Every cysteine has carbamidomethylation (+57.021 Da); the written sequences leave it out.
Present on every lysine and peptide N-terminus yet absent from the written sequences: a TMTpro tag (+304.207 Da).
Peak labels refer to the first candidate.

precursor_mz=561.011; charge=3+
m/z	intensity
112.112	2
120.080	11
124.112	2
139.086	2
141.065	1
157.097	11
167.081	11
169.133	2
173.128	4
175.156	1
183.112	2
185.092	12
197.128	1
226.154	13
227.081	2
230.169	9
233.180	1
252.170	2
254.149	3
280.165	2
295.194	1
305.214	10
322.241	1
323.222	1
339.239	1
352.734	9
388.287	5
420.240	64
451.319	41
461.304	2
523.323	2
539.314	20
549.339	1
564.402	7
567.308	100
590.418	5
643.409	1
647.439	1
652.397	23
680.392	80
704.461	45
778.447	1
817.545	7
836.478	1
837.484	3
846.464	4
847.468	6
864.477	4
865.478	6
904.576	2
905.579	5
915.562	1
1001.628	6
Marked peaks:
y(1) +K: 451.319
y(2) +L: 564.402
y(3) +T(-h2o): 647.439
y(4) +G: 704.461
y(4)++: 352.734
y(5) +I: 817.545
y(6) +S: 904.576
y(7) +P: 1001.628
b(1) +D: 420.240
b(2) +F: 567.308
b(3) +L: 680.392
b(5) +PS: 864.477
b(5)-H2O: 846.464
a(2): 539.314
a(3): 652.397
a(5): 836.478
int GT(-h2o): 141.065
int PS-CO: 157.097
int PS-H2O: 167.081
int T(-h2o)L-CO: 169.133
int PS: 185.092
int T(-h2o)L: 197.128
int IGT(-h2o): 254.149
Imm-F: 120.080
tag ion: 305.214
What it could be:
  DFLPSIGT(-h2o)LK (prob. 0.90)
Molecular formula: C67[13C]14H131N13[15N]4O20
Intensity explained: 85%
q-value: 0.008
Precursor neutral mass: 1680.011 Da
Order not fixed by the main ion series: none

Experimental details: Digestion of the proteins employed trypsin. MS instrument: Orbitrap Exploris 480. Charge deconvolution was applied to those fragments whose charge was readable.